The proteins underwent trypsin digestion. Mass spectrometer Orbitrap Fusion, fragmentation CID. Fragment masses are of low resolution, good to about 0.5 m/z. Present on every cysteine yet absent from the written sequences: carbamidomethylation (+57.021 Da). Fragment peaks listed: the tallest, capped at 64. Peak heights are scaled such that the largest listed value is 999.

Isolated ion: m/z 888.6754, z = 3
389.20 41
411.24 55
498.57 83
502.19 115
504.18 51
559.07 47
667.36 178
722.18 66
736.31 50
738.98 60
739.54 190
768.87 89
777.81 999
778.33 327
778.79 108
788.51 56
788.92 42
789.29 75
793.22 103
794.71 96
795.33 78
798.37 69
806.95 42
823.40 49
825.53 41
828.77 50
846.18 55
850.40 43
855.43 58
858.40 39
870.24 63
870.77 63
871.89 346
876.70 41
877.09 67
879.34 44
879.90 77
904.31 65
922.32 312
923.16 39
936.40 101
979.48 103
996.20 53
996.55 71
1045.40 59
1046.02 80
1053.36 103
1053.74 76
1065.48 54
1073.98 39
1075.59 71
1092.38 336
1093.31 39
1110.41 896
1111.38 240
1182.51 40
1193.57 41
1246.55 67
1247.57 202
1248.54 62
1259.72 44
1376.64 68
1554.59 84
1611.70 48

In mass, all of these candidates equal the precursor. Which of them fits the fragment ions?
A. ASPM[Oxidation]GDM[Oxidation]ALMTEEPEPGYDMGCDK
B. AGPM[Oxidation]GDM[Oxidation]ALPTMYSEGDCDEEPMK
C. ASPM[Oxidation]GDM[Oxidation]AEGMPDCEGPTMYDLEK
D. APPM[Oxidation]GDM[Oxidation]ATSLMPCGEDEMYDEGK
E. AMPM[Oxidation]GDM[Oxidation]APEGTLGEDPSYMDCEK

Select C (ASPM[Oxidation]GDM[Oxidation]AEGMPDCEGPTMYDLEK).

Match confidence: confident, 99%
Interpreted peaks: 389.20 = y3 | 504.18 = y4 | 667.36 = y5 | 798.37 = y6 | 996.55 = y8 | 498.57 = y8 2+ | 1053.36 = y9 | 1182.51 = y10 | 1554.59 = y13 | 777.81 = y13 2+ | 871.89 = y15 2+ | 936.40 = y16 2+ | 1045.40 = y18 2+ | 722.18 = b7 | 793.22 = b8 | 922.32 = b9 | 1110.41 = b11 | 1611.70 = b15 | 1259.72 = b23 2+ | 768.87 = y13-H2O 2+ | 904.31 = b9-H2O | 1092.38 = b11-H2O | 979.48 = b10 or y8-NH3 | 923.16 = b9 isotope | 1093.31 = b11-H2O isotope | 1111.38 = b11 isotope